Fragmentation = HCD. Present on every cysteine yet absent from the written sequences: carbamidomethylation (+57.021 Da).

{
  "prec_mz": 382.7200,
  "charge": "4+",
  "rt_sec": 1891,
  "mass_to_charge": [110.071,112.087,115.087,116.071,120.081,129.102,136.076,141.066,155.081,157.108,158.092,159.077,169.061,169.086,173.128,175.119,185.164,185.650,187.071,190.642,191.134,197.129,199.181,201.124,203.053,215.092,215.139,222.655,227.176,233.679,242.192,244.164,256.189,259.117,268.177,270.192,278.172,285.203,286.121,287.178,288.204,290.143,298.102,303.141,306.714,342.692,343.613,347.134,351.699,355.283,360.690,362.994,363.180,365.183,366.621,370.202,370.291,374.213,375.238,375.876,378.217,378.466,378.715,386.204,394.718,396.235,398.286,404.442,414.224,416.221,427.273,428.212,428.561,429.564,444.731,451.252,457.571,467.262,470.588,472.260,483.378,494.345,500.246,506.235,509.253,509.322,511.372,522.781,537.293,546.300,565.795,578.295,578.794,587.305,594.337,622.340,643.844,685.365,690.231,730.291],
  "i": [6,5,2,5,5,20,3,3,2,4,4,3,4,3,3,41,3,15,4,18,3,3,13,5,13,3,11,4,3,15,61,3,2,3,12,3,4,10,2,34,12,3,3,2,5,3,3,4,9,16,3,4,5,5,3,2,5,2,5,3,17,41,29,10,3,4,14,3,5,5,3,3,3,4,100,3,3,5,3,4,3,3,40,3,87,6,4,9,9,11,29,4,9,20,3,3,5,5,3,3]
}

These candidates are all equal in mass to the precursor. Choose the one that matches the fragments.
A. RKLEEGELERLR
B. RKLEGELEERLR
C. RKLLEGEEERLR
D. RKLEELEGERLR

Selected: C, RKLLEGEEERLR. Matches among the b and y ions: 9 for A, 10 for B, 15 for C and 9 for D.

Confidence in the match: 99%
Fragment assignments:
* 112.087 = R-NH3 immonium
* 157.108 = y1-H2O
* 158.092 = y1-NH3
* 159.077 = int. EG-CO
* 169.061 = int. EG-H2O
* 175.119 = y1
* 187.071 = int. EG
* 190.642 = b3-H2O 2+
* 191.134 = b3-NH3 2+
* 199.181 = int. LL-CO
* 222.655 = y3 2+
* 227.176 = int. LL
* 256.189 = b4 2+
* 268.177 = b2-NH3
* 270.192 = y2-H2O
* 278.172 = y4-H2O 2+
* 285.203 = b2
* 287.178 = y4 2+
* 288.204 = y2
* 342.692 = y5-H2O 2+
* 351.699 = y5 2+
* 370.291 = a3
* 378.217 = precursor-H2O 4+
* 378.466 = precursor-NH3 4+
* 378.715 = precursor-NH3 4+ M+1
* 398.286 = b3
* 414.224 = b10 3+
* 416.221 = y6 2+
* 427.273 = y3-NH3
* 444.731 = y7 2+
* 483.378 = a4
* 494.345 = b4-NH3
* 500.246 = y8-H2O 2+
* 509.253 = y8 2+
* 511.372 = b4
* 565.795 = y9 2+
* 622.340 = y10 2+
* 685.365 = y5-NH3